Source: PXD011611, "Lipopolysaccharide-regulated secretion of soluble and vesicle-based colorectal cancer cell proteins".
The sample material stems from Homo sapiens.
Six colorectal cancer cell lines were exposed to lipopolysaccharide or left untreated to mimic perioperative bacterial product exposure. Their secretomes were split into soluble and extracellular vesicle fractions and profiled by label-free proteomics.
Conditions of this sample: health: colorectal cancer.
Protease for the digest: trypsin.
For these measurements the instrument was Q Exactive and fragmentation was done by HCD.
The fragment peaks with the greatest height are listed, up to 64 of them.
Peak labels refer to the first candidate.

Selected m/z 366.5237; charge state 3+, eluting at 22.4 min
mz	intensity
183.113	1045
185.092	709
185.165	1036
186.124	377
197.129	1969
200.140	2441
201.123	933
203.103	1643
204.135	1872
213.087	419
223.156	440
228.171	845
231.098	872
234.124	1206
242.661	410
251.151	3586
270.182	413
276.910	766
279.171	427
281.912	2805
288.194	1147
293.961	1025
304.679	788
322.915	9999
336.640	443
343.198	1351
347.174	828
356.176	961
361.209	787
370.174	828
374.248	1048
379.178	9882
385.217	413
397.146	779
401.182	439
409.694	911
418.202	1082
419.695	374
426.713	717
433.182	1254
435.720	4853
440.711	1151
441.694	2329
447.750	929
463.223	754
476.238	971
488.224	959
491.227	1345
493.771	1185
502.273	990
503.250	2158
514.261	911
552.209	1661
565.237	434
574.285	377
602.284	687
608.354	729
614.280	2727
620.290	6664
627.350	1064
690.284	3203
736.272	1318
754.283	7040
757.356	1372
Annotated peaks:
- 361.21: y3 +S(fo)VK
- 476.24: y4 +D
- 620.29: y6 +GS
- 757.36: y7 +H
- 379.18: y7++
- 435.72: y8++ +I
- 228.17: y2-H2O
- 343.20: y3-H2O
- 602.28: y6-H2O
- 370.17: y7-H2O++
- 426.71: y8-H2O++
- 200.14: a2
- 397.15: internal HGSD
Call: NIIHGSDS(fo)VK
How sure: 0.90
Theoretical neutral mass: 1096.5513 Da; Cleavages seen: 5 of 9; Observed mass: 1096.549 Da; Residues whose order the peaks leave open: N1-I2, G5-S6, S8-K10